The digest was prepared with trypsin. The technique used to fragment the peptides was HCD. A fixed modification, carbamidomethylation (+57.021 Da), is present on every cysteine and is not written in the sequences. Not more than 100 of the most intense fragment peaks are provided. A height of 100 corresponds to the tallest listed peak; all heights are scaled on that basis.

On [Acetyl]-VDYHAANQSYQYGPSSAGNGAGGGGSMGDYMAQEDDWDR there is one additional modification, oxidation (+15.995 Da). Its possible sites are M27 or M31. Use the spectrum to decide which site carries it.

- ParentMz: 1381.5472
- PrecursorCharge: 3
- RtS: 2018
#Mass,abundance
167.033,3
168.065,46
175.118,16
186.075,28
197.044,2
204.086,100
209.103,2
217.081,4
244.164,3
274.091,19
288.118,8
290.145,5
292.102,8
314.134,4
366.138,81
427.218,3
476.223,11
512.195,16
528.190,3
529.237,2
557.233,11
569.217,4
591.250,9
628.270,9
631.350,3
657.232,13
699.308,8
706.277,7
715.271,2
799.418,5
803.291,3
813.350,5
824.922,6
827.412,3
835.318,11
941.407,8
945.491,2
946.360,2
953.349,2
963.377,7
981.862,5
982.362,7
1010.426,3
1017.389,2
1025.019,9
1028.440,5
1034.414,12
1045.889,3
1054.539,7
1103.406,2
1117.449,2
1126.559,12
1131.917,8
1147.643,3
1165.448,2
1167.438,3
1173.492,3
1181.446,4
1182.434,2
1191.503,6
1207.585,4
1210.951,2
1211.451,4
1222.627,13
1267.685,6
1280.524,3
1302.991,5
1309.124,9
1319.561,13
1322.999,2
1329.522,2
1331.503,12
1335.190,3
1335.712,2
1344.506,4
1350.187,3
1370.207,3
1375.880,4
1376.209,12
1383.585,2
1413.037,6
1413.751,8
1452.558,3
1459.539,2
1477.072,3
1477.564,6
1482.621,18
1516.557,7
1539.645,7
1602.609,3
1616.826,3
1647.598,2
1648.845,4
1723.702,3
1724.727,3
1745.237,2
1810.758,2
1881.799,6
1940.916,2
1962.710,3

Agreement with y9 at 1181.446, y10 at 1344.506 and y12 at 1516.557 is found for M31 but not for M27. The residue carrying it is M31: [Acetyl]-VDYHAANQSYQYGPSSAGNGAGGGGSMGDYM[Oxidation]AQEDDWDR.

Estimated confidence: 0.99
Fragment matches: 175.118 y1; 290.145 y2; 476.223 y3; 529.237 a4; 557.233 b4; 591.250 y4; 628.270 b5; 699.308 b6; 706.277 y5; 813.350 b7; 835.318 y6; 941.407 b8; 953.349 y17^2+; 963.377 y7; 981.862 y18^2+; 982.362 y18^2+ isotope; 1010.426 b9-18; 1017.389 y19^2+; 1028.440 b9; 1034.414 y8; 1045.889 y20^2+; 1117.449 y9-64; 1173.492 b10-18; 1181.446 y9; 1191.503 b10; 1319.561 b11; 1344.506 y10; 1375.880 precursor-17^3+; 1376.209 precursor-17^3+ isotope; 1452.558 y12-64; 1459.539 y11; 1482.621 b12; 1516.557 y12; 1539.645 b13; 1647.598 y13; 1810.758 b16; 1881.799 b17; 1962.710 y18